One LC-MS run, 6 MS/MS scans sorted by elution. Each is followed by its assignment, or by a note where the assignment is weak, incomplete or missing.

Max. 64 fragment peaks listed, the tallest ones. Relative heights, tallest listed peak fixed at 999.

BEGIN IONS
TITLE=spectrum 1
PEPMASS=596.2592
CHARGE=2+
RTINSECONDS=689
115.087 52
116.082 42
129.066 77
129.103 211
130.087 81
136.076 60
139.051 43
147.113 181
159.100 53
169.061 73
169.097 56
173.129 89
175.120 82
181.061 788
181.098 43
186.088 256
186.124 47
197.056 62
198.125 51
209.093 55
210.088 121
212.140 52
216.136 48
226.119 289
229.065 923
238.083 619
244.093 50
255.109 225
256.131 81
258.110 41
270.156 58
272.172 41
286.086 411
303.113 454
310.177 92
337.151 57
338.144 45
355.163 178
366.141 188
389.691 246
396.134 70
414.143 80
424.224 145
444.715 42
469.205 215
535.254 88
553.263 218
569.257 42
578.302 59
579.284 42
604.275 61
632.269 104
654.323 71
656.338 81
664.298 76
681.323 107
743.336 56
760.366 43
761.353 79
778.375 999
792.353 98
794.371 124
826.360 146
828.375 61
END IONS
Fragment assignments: y1+ = 147.113; y2+ = 310.177; y3+ = 424.224; y4+ = 553.263; y5+ = 681.323; y6+ = 778.375; y6++ = 389.691; b2+ = 229.065; b3+ = 286.086; b4+ = 414.143; y1-H2O+ = 129.103; y1-NH3+ = 130.087; y4-H2O+ = 535.254; y5-NH3+ = 664.298; y6-H2O+ = 760.366; y6-NH3+ = 761.353; y7-H2O++ = 444.715; b4-H2O+ = 396.134; internal GQ = 186.088; internal QP-CO = 198.125; internal QP = 226.119; internal EN = 244.093; internal QE = 258.110; internal PQE-H2O = 337.151; internal PQE = 355.163; internal PQEN = 469.205; internal PQENY = 632.269; imm Y = 136.076
Best match: MN(-17.03)GQPQENYK [medium]

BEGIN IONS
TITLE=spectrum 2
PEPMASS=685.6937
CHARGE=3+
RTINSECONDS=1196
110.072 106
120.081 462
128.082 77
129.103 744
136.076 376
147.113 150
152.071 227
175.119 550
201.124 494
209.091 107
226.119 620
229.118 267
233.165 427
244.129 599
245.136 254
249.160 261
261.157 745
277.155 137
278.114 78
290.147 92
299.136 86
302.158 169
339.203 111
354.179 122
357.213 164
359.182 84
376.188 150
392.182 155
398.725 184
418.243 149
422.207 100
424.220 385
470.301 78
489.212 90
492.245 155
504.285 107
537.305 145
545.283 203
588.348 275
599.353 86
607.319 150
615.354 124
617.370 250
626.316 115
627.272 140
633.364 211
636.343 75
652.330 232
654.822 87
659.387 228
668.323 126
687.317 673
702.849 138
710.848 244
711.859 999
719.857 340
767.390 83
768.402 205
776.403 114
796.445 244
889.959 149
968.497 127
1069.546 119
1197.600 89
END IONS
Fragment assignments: y1+ = 175.119; y2+ = 290.147; y3+ = 418.243; y5+ = 588.348; y6+ = 659.387; y7+ = 796.445; y7++ = 398.725; y9+ = 968.497; y10+ = 1069.546; y11+ = 1197.600; y13++ = 719.857; y14++ = 776.403; b2+ = 261.157; b3+ = 376.188; b4+ = 504.285; b5+ = 617.370; y12-NH3++ = 654.822; y13-H2O++ = 710.848; y14-H2O++ = 767.390; b4-NH3++ = 244.129; b5-H2O+ = 599.353; a2+ = 233.165; internal LDK = 357.213; internal LDKL = 470.301; imm H = 110.072; imm F = 120.081
Best match: FLDKLP(+15.99)QQTGDHAGIKDR [very low]

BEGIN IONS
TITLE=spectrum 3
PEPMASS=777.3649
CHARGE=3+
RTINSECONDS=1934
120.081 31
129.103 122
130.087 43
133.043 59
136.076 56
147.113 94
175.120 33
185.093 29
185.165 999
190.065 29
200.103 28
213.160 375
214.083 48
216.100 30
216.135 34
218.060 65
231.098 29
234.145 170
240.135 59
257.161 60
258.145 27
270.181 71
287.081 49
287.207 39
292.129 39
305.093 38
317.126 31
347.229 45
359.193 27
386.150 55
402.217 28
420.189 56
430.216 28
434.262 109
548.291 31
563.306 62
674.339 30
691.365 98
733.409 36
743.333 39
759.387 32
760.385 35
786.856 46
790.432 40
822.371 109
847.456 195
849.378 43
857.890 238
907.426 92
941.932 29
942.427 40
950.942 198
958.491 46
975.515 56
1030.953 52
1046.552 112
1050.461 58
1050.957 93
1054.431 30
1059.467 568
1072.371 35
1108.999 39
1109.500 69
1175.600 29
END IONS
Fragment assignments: nothing assigned
Best match: no confident match

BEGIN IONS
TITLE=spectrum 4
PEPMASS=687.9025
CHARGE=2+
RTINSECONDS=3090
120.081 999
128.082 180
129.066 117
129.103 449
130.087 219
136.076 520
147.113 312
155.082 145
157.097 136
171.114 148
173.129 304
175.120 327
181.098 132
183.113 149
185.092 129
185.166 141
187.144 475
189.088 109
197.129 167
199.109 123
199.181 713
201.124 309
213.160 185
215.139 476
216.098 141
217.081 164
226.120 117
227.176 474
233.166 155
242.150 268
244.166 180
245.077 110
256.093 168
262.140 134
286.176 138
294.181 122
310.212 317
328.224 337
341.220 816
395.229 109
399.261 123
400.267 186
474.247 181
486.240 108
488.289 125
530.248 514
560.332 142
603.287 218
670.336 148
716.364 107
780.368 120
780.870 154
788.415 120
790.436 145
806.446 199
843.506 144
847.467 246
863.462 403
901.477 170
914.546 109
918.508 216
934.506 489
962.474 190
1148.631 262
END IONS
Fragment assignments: y1+ = 147.113; y2+ = 294.181; y7+ = 806.446; y8+ = 863.462; y9+ = 934.506; y11+ = 1148.631; b2+ = 227.176; b3+ = 328.224; y1-H2O+ = 129.103; y1-NH3+ = 130.087; b3-H2O+ = 310.212; a2+ = 199.181; internal LAG = 242.150; internal TLA = 286.176; internal ITLA = 399.261; imm F = 120.081
Best match: IITLAGP(+15.99)TNAIFK [medium]

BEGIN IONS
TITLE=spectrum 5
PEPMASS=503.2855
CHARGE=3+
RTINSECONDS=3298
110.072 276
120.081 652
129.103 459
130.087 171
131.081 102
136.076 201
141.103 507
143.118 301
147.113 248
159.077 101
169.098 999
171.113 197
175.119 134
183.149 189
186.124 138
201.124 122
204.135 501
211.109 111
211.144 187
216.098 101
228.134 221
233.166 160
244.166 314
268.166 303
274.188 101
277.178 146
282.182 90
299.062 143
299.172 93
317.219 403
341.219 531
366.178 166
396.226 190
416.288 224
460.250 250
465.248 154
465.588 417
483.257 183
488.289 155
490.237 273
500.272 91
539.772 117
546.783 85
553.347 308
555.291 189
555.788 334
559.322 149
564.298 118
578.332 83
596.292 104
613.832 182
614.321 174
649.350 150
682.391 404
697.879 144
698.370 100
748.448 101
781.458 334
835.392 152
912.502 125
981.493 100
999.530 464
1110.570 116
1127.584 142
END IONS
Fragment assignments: y1+ = 147.113; y4++ = 268.166; y5+ = 682.391; y10++ = 649.350; y11++ = 697.879; y11+++ = 465.588; b2+ = 211.144; b4+ = 465.248; b5+ = 578.332; y1-H2O+ = 129.103; y1-NH3+ = 130.087; y7-H2O+ = 912.502; a2+ = 183.149; imm H = 110.072; imm F = 120.081
Best match: IPTH(+15.99)LFTFIQFK [medium]

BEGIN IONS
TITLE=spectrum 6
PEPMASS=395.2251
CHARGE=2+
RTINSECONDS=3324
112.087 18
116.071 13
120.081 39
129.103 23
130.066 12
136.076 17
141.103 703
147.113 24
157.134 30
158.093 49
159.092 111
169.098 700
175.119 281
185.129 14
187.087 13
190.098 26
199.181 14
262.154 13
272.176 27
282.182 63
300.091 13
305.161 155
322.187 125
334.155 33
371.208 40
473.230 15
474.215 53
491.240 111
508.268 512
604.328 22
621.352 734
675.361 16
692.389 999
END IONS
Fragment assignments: y1+ = 175.119; y2+ = 322.187; y5+ = 621.352; y6+ = 692.389; b2+ = 169.098; y1-NH3+ = 158.093; y2-NH3+ = 305.161; y5-NH3+ = 604.328; y6-NH3+ = 675.361; a2+ = 141.103; imm R-NH3 = 112.087; imm F = 120.081
Best match: PANKGFR [fairly high]

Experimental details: Organism of origin: Homo sapiens. The study looks for proteins that interact with STING under hypoxia in a breast cancer cell line, using anti-Flag immunoprecipitation of Flag-STING followed by gel separation and LC-MS/MS. It also maps phosphorylation of purified ADSL by IKKβ in an in vitro kinase assay. The sample: strain: BT-549; material: cells; genotype: Flag-STING expression; treatment: anti-Flag immunoprecipitation. Protein cleavage by trypsin. MS/MS on LTQ Orbitrap Elite, fragmentation by HCD.